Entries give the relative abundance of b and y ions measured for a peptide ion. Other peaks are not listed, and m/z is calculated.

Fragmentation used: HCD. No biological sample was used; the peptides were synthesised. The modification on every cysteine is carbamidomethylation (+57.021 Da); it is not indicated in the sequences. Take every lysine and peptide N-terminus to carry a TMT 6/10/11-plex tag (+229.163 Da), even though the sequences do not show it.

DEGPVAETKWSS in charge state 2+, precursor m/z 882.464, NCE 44
<pre>
345.197;100 <b1>
474.240;43 <b2>
531.261;36 <b3>
628.314;17 <b4>
693.387;3 <b9(2+)>
727.382;22 <b5>
736.419;5 <y4>
798.419;14 <b6>
837.467;5 <y5>
927.462;12 <b7>
966.509;2 <y6>
1028.510;3 <b8>
1037.547;2 <y7>
</pre>

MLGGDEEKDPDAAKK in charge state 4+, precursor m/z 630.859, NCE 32
<pre>
361.211;6 <b1>
376.276;3 <y1>
402.789;2 <y3(2+)>
438.308;52 <y4(2+)>
474.295;3 <b2>
520.662;6 <y8(3+)>
531.316;1 <b3>
544.347;100 <y6(2+)>
563.677;6 <y9(3+)>
601.861;2 <y7(2+)>
606.691;24 <y10(3+)>
659.857;3 <b8(2+)>
683.047;5 <y13(3+)>
703.365;13 <b5>
715.720;3 <b14(3+)>
717.371;87 <b9(2+)>
720.742;8 <y14(3+)>
823.411;31 <b11(2+)>
832.407;2 <b6>
858.929;1 <b12(2+)>
961.450;3 <b7>
</pre>

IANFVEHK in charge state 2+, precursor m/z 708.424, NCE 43
<pre>
343.254;95 <b1>
376.276;100 <y1>
414.291;52 <b2>
513.335;97 <y2>
528.334;87 <b3>
642.377;36 <y3>
675.403;67 <b4>
741.446;15 <y4>
774.471;34 <b5>
888.514;9 <y5>
903.514;34 <b6>
1002.557;7 <y6>
1040.573;6 <b7>
1073.594;12 <y7>
</pre>

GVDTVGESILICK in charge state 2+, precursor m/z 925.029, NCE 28
<pre>
287.192;7 <b1>
376.276;27 <y1>
386.260;19 <b2>
501.287;100 <b3>
536.306;53 <y2>
602.335;18 <b4>
649.390;27 <y3>
701.403;33 <b5>
758.425;10 <b6>
762.474;25 <y4>
875.559;8 <y5>
887.467;24 <b7>
962.591;19 <y6>
974.499;13 <b8>
1087.583;13 <b9>
1091.633;5 <y7>
1148.655;27 <y8>
1200.667;16 <b10>
1247.723;6 <y9>
1348.771;27 <y10>
1463.798;5 <y11>
1473.782;4 <b12>
</pre>

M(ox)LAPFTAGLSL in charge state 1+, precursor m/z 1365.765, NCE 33
<pre>
219.134;3 <y2>
377.206;33 <b1>
460.277;2 <y5>
490.290;46 <b2>
561.324;100 <y6>
658.380;6 <b4>
805.445;36 <y8>
876.483;4 <y9>
906.496;10 <b6>
977.533;8 <b7>
1034.554;7 <b8>
1147.638;6 <b9>
1234.670;3 <b10>
</pre>

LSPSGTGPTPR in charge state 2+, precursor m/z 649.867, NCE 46
<pre>
175.119;57 <y1>
272.172;41 <y2>
343.254;100 <b1>
373.219;2 <y3>
430.286;84 <b2>
435.227;2 <y9(2+)>
470.272;10 <y4>
527.294;18 <y5>
614.371;23 <b4>
628.341;9 <y6>
671.393;26 <b5>
685.363;14 <y7>
772.440;29 <b6>
829.462;45 <b7>
869.448;37 <y9>
956.480;31 <y10>
</pre>

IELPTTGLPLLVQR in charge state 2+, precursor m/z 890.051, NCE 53
<pre>
175.119;48 <y1>
303.178;10 <y2>
343.254;88 <b1>
402.246;5 <y3>
472.297;100 <b2>
515.330;3 <y4>
585.381;38 <b3>
628.414;1 <y5>
682.434;2 <b4>
725.467;4 <y6>
783.481;3 <b5>
884.529;2 <b6>
895.572;1 <y8>
941.551;7 <b7>
1054.635;1 <b8>
</pre>

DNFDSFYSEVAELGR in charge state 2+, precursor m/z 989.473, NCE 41
<pre>
175.119;80 <y1>
232.140;23 <y2>
345.197;55 <b1>
345.224;27 <y3>
459.240;40 <b2>
474.267;16 <y4>
545.304;24 <y5>
606.308;11 <b3>
644.373;34 <y6>
721.335;100 <b4>
808.367;48 <b5>
860.447;13 <y8>
955.436;46 <b6>
1023.511;16 <y9>
1118.499;22 <b7>
1170.579;9 <y10>
1257.611;54 <y11>
1334.574;22 <b9>
</pre>

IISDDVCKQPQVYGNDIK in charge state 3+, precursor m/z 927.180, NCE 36
<pre>
343.254;82 <b1>
376.276;74 <y1>
456.338;35 <b2>
489.360;100 <y2>
543.370;9 <b3>
604.387;15 <y3>
631.851;3 <y9(2+)>
658.397;32 <b4>
695.394;24 <b8(2+)>
718.430;12 <y4>
759.424;35 <b9(2+)>
773.424;53 <b5>
775.451;53 <y5>
871.979;12 <b11(2+)>
872.493;50 <b6>
874.509;12 <y11(2+)>
938.514;47 <y6>
1004.059;18 <y13(2+)>
1032.523;12 <b7>
1037.583;18 <y7>
1162.601;3 <y16(2+)>
1165.641;3 <y8>
1262.694;44 <y9>
1389.781;3 <b8>
1390.753;6 <y10>
1517.840;6 <b9>
</pre>

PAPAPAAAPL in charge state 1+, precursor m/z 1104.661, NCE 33
<pre>
229.155;8 <y2>
300.192;4 <y3>
327.223;3 <b1>
398.260;100 <b2>
495.313;10 <b3>
539.319;11 <y6>
566.350;88 <b4>
663.403;3 <b5>
707.409;10 <y8>
734.440;40 <b6>
805.477;78 <b7>
876.514;94 <b8>
</pre>

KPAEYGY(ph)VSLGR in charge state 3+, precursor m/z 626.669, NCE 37
<pre>
175.119;67 <y1>
232.140;44 <y2>
294.218;100 <b1(2+)>
342.744;7 <b2(2+)>
345.224;15 <y3>
378.263;25 <b3(2+)>
432.257;16 <y4>
442.784;89 <b4(2+)>
497.723;6 <y8(2+)>
524.316;23 <b5(2+)>
531.325;17 <y5>
552.826;54 <b6(2+)>
587.428;52 <b1>
646.290;11 <y11(2+)>
674.341;65 <b7(2+)>
723.875;35 <b8(2+)>
767.391;24 <b9(2+)>
774.355;8 <y6>
823.933;5 <b10(2+)>
831.376;37 <y7>
852.444;19 <b11(2+)>
884.561;8 <b4>
994.439;33 <y8>
1291.572;61 <y11>
</pre>

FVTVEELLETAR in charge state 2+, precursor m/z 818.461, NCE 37
<pre>
175.119;53 <y1>
246.156;10 <y2>
347.204;42 <y3>
377.239;100 <b1>
476.246;6 <y4>
476.307;50 <b2>
577.355;39 <b3>
589.330;9 <y5>
676.423;31 <b4>
702.414;31 <y6>
805.466;39 <b5>
831.457;27 <y7>
934.508;82 <b6>
960.500;25 <y8>
1047.592;50 <b7>
1059.568;24 <y9>
1160.616;69 <y10>
1259.684;55 <y11>
1289.719;12 <b9>
1390.767;2 <b10>
</pre>

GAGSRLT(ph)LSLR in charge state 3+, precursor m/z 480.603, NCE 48
<pre>
175.119;100 <y1>
287.192;18 <b1>
288.203;13 <y2>
329.695;40 <b5(2+)>
358.229;28 <b2>
375.235;26 <y3>
415.250;39 <b3>
488.319;23 <y4>
502.282;25 <b4>
</pre>

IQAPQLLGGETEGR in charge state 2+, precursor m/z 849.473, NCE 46
<pre>
175.119;33 <y1>
232.140;53 <y2>
343.254;95 <b1>
361.183;8 <y3>
462.231;19 <y4>
471.313;100 <b2>
542.350;51 <b3>
591.273;2 <y5>
639.403;3 <b4>
648.295;5 <y6>
705.316;11 <y7>
767.461;23 <b5>
818.400;7 <y8>
880.545;5 <b6>
931.484;5 <y9>
1059.543;1 <y10>
1156.596;8 <y11>
1227.633;3 <y12>
1355.691;2 <y13>
</pre>